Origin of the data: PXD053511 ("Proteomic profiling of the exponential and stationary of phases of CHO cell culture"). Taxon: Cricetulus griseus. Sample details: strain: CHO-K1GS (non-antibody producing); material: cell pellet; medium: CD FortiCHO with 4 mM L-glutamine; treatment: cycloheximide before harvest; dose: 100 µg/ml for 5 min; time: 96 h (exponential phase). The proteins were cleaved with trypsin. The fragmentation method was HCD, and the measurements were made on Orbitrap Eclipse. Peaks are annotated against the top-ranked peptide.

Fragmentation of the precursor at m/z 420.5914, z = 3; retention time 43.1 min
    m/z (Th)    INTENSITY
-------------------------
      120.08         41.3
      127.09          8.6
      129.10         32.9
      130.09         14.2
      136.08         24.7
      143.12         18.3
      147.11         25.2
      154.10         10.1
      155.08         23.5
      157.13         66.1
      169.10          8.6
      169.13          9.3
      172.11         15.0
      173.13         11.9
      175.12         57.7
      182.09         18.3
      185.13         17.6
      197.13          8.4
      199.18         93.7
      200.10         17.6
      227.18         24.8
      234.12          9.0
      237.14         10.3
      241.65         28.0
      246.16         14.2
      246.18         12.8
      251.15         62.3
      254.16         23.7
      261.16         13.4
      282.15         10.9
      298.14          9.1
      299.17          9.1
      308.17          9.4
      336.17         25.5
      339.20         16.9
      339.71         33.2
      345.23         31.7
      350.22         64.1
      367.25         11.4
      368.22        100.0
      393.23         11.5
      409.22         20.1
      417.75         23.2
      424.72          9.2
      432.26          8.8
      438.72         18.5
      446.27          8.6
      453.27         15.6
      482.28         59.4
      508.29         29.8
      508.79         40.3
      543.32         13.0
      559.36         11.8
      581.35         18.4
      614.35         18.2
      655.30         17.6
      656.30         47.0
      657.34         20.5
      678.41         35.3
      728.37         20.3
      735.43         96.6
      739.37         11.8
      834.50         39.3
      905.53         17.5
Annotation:
- y7 2+, 368.22
- y7, 735.43
- a2, 199.18
- y4, 482.28
- y1, 175.12
- y10-NH3 2+, 508.79
- y8, 834.50
- y6, 678.41
- y6 2+, 339.71
- y3, 345.23
- y4 2+, 241.65
- b2, 227.18
- internal GP, 155.08
- y8 2+, 417.75
- y5, 581.35
- internal QA, 200.10
- y9, 905.53
- y9 2+, 453.27
- internal QA-CO, 172.11
- y2, 246.16
- internal VH, 237.14
- internal HVA, 308.17
- internal PV-CO, 169.13
- internal QAV, 299.17
- internal GP-CO, 127.09
- internal PV, 197.13
Match: LLQAVGPVHVAR [99%]
Monoisotopic mass: 1258.7510 Da
Error: +1.1 ppm